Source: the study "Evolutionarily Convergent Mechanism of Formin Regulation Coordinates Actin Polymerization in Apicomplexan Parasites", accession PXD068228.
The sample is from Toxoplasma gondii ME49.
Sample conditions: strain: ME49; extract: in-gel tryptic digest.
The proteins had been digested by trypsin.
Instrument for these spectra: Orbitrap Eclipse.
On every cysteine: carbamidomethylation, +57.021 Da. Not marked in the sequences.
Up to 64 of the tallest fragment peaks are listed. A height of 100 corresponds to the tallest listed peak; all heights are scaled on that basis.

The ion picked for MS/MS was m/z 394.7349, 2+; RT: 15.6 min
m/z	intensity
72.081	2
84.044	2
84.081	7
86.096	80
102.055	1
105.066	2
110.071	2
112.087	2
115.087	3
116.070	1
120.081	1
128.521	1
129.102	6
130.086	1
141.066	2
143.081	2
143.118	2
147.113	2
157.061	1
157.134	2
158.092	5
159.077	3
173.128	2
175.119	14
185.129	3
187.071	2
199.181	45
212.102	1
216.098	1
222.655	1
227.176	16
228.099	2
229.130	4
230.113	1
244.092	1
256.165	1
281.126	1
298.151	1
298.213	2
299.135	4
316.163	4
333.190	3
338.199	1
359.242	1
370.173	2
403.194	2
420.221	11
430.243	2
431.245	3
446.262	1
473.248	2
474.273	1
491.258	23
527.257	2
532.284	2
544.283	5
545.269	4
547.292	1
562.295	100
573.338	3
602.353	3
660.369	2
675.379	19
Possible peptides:
1. LLAASSAR	99%
Modifications: none
Elemental formula: C33H61N11O11
Precursor error: +0.1 ppm
Explained intensity: 83%
Bond coverage: 6 of 7
From protein: Signal recognition particle subunit SRP72 (TGME49_275802, S8GJ89)
Species: Toxoplasma gondii
Precursor neutral mass: 787.455 Da
Peak annotations: 562.30 y6, 86.10 L/I immonium, 199.18 a2, 491.26 y5, 675.38 y7, 227.18 b2, 175.12 y1, 420.22 y4, 544.28 y6-H2O, 158.09 y1-NH3, 316.16 y3-NH3, 545.27 y6-NH3, 229.13 y2-NH3, 115.09 int AA-CO, 333.19 y3, 159.08 int AS, 185.13 int LA, 298.21 b3, 157.13 int LA-CO, 143.08 int AA, 141.07 int AS-H2O, 473.25 y5-H2O, 403.19 y4-NH3, 112.09 R-NH3 immonium, 230.11 int AAS, 256.17 int LAA, 212.10 int AAS-H2O